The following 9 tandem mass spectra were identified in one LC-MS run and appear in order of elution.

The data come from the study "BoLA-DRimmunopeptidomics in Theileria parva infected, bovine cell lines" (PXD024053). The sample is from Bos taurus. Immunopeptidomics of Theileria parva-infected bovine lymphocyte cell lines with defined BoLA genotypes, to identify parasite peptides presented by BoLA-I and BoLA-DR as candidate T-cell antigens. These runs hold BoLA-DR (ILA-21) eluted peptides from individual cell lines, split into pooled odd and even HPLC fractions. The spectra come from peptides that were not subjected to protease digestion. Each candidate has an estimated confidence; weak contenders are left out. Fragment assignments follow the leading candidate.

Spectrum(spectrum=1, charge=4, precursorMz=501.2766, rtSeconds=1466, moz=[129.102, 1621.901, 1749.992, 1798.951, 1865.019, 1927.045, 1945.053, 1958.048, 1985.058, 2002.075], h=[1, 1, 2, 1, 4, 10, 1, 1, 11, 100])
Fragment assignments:
1621.901 y13+
1749.992 y14+
1865.019 y15+
1798.951 b14+
1927.045 b15+
2002.075 precursor+
Best hit: HDKETYKLQRRETIKG (good, 90%)
Mods: none
Intensity explained: 89%
Bond coverage: 5 of 15
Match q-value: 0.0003

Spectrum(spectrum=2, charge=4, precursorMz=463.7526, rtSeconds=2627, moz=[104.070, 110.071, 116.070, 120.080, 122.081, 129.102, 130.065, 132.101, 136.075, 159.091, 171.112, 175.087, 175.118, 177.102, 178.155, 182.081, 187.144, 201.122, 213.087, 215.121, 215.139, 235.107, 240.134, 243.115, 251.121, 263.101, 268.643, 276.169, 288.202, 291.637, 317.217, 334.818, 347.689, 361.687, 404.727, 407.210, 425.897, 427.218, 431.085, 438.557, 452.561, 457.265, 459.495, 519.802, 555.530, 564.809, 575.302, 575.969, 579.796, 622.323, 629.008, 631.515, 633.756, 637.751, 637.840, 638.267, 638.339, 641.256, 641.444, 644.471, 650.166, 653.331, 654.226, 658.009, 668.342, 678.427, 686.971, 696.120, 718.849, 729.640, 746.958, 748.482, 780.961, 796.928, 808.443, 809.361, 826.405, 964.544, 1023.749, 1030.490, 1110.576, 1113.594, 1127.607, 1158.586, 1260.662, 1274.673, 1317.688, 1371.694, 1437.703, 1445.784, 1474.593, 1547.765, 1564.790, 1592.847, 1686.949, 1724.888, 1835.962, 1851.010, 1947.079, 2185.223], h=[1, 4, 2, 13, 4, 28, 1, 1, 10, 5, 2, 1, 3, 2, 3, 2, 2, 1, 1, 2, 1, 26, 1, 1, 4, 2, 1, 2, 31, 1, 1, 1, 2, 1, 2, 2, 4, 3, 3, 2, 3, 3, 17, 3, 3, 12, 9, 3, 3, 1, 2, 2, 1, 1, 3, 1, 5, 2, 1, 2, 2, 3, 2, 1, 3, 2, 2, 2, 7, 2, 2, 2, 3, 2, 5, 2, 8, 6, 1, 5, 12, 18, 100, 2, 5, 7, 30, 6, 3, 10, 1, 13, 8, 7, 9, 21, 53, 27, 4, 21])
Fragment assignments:
175.118 y1+
288.202 y2+
1113.594 y10+
1260.662 y11+
1317.688 y12+
1445.784 y13+
1592.847 y14+
796.928 y14++
575.302 y15+++
407.210 b3+
1564.790 b14+
622.323 y11-NH3++
243.115 b2-NH3+
361.687 b6-NH3++
1547.765 b14-NH3+
459.495 precursor-NH3++++
120.080 imm F
Best hit: KMFKGFSALRDAPDIR (firm, 99%)
Mods: none
Intensity explained: 25%
Bond coverage: 8 of 15
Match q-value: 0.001

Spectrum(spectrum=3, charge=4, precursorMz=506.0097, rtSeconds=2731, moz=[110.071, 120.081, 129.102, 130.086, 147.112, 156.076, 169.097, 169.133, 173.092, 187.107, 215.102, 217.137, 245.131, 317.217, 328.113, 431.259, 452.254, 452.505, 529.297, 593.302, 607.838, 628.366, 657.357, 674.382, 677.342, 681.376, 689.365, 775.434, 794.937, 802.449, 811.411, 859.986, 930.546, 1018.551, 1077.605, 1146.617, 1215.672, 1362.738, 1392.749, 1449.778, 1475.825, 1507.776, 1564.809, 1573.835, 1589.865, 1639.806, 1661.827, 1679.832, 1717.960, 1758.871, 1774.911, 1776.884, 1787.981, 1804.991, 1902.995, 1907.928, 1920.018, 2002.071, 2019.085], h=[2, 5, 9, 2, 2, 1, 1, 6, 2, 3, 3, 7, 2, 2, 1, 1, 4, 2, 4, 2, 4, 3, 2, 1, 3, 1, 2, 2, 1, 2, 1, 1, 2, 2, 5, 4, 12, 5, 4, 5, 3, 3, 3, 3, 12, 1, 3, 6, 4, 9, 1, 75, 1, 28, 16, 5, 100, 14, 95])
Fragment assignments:
156.076 y1+
1449.778 y12+
1564.809 y13+
1679.832 y14+
1776.884 y15+
1907.928 y16+
245.131 b2+
1661.827 y14-H2O+
1758.871 y15-H2O+
217.137 a2+
328.113 int(PDD)
110.071 imm H
120.081 imm F
Best hit: LMPDDFKAYSKIKVDNH (good, 90%)
Mods: none
Intensity explained: 25%
Bond coverage: 6 of 16
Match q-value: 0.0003
Another precursor seems to contribute: KAESLVFVQTDKPIYKPG (4+, m/z 505.78): y2+ 173.092, b5+ 529.297, b6+ 628.366, y6+ 674.382, b7+ 775.434, y9+ 1018.551, y10+ 1146.617, y12+ 1392.749

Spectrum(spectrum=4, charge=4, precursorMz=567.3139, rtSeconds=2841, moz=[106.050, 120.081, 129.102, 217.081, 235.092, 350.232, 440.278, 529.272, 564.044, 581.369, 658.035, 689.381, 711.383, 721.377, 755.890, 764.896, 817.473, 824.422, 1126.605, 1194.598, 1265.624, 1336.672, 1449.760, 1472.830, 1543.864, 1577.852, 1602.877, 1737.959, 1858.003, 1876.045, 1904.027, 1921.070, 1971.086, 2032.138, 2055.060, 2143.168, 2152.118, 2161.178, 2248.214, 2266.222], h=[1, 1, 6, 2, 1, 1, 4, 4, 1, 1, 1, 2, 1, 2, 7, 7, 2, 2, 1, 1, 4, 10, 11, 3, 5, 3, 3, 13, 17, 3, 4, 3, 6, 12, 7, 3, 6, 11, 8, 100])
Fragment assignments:
106.050 y1+
235.092 y2+
689.381 y6+
817.473 y7+
1737.959 y16+
529.272 b5+
1194.598 b11+
1265.624 b12+
1336.672 b13+
1449.760 b14+
1577.852 b15+
2032.138 b19+
2161.178 b20+
217.081 y2-H2O+
120.081 b2-NH3++
2143.168 b20-H2O+
2266.222 precursor+
Best hit: VRASDGRFASFAAIKINVKES (good, 90%)
Mods: none
Intensity explained: 64%
Bond coverage: 8 of 20
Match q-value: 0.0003

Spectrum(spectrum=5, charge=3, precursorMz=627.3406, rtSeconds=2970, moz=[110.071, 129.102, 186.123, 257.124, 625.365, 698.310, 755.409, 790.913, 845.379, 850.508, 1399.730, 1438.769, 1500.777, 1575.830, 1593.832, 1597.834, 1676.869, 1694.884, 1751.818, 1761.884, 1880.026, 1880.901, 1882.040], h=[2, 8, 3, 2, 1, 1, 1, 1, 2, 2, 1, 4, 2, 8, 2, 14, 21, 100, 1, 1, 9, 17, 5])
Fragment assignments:
257.124 y2+
625.365 y6+
850.508 y8+
1399.730 y12+
1500.777 y13+
1597.834 y14+
1694.884 y15+
186.123 b2+
790.913 y14-NH3++
1676.869 y15-H2O+
698.310 int(PPTWSE)
110.071 imm H
Best hit: GKPPTWSEFPKGVIVHT (good, 90%)
Mods: none
Intensity explained: 72%
Bond coverage: 7 of 16
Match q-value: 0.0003

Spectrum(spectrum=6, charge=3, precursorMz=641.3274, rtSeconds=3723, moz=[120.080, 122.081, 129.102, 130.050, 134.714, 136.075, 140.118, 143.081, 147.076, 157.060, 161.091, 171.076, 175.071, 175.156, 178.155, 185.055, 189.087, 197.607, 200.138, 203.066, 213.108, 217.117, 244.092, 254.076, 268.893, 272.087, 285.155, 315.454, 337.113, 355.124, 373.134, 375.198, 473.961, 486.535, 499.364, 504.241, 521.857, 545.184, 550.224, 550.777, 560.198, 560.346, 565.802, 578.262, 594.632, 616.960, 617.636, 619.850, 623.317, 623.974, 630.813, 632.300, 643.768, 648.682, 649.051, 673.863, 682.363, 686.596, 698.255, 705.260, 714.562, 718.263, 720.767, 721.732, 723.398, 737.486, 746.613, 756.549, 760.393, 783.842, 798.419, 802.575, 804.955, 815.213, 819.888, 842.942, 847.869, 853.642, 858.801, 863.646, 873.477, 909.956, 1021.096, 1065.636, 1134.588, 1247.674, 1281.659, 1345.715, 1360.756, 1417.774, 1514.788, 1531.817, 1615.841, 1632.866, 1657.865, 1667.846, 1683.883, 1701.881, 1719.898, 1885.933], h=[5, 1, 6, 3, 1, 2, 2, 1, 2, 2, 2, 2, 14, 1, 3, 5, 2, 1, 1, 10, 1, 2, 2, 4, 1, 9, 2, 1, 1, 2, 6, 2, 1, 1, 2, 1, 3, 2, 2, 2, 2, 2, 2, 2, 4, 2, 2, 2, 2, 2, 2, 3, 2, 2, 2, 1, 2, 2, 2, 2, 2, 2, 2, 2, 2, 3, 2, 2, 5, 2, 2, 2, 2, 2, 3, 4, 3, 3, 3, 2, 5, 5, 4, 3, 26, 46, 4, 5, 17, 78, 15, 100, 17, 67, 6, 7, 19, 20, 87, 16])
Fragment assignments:
375.198 y3+
504.241 y4+
632.300 y5+
760.393 y6+
873.477 y7+
1134.588 y9+
1247.674 y10+
1360.756 y11+
1417.774 y12+
1531.817 y13+
1632.866 y14+
1719.898 y15+
203.066 b2+
1514.788 y13-NH3+
1615.841 y14-NH3+
1701.881 y15-H2O+
185.055 b2-H2O+
272.087 b3-H2O+
373.134 b4-H2O+
545.184 b6-NH3+
175.071 a2+
161.091 int(ST-CO)
171.076 int(ST-H2O)
189.087 int(ST)
285.155 int(NGL)
120.080 imm F
Best hit: DSSTNGLINFIKQEREA (firm, 99%)
Mods: none
Intensity explained: 73%
Bond coverage: 12 of 16
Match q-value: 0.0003

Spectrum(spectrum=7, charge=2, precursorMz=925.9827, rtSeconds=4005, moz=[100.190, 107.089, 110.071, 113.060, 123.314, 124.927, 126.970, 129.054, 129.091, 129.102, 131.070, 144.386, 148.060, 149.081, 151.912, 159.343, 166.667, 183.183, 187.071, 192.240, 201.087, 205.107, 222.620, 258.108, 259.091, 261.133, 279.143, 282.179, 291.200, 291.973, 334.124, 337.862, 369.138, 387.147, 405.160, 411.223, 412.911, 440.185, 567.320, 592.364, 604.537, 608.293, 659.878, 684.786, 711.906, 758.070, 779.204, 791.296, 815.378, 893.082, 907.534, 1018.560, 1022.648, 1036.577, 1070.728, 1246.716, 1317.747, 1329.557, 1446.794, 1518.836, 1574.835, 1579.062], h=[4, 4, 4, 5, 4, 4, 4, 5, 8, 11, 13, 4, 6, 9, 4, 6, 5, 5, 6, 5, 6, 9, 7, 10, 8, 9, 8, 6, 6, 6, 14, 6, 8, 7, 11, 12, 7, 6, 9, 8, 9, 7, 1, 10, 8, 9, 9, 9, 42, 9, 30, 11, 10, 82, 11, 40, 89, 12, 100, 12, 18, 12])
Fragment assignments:
148.060 y1+
1036.577 y9+
1246.716 y11+
1317.747 y12+
1446.794 y13+
258.108 b2+
815.378 b7+
1018.560 y9-H2O+
201.087 int(EA)
411.223 int(EAPL)
Best hit: EQFEAPLFSQLAKTLE (good, 90%)
Mods: none
Intensity explained: 49%
Bond coverage: 6 of 15
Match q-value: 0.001

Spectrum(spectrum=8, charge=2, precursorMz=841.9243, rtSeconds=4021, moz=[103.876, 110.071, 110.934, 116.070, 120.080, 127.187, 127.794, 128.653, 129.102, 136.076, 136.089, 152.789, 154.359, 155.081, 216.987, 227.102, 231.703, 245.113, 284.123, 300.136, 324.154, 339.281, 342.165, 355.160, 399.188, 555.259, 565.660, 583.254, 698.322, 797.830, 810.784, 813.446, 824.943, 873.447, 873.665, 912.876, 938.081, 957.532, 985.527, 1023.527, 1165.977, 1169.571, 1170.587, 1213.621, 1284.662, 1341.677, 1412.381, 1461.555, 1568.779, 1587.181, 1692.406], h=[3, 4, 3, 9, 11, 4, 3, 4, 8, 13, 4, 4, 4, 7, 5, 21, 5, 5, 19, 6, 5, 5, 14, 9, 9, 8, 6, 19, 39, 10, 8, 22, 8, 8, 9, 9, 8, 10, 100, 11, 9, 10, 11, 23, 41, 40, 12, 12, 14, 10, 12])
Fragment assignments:
116.070 y1+
245.113 y2+
342.165 y3+
399.188 y4+
698.322 y7+
1169.571 y11+
985.527 b9+
1213.621 b11+
1284.662 b12+
1341.677 b13+
227.102 y2-H2O+
324.154 y3-H2O+
583.254 y6-H2O+
155.081 b2-H2O+
957.532 a9+
284.123 int(GPE)
300.136 int(PMA)
355.160 int(AGPE)
Best hit: ATPMLMRALPMAGPEP (good, 90%)
Mods: none
Intensity explained: 59%
Bond coverage: 7 of 15
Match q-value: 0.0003

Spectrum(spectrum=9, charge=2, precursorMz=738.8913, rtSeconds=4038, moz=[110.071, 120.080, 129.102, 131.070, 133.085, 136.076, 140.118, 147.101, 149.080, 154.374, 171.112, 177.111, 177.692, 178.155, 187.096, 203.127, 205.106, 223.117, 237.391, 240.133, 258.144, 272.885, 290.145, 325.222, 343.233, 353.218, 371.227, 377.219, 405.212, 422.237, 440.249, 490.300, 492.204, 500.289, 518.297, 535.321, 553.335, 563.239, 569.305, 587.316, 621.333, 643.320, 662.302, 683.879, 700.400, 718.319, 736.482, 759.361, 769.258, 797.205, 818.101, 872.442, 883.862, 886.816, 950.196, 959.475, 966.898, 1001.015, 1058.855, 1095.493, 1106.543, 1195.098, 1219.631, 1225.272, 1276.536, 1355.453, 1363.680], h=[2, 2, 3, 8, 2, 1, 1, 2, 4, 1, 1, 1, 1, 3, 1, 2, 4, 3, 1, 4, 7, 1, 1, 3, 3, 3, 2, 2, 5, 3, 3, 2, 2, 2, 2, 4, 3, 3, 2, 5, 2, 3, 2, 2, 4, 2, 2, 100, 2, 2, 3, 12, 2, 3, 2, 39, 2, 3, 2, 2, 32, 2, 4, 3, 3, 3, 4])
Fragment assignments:
290.145 y2+
492.204 y4+
563.239 y5+
662.302 y6+
759.361 y7+
872.442 y8+
959.475 y9+
1106.543 y10+
1219.631 y11+
1363.680 y13+
171.112 b2+
258.144 b3+
371.227 b4+
518.297 b5+
240.133 b3-H2O+
353.218 b4-H2O+
500.289 b5-H2O+
587.316 b6-H2O+
700.400 b7-H2O+
343.233 a4+
490.300 a5+
405.212 int(GSLF)
120.080 imm F
Best hit: IGSLFSIPVASDRD (firm, 99%)
Mods: none
Intensity explained: 69%
Bond coverage: 11 of 13
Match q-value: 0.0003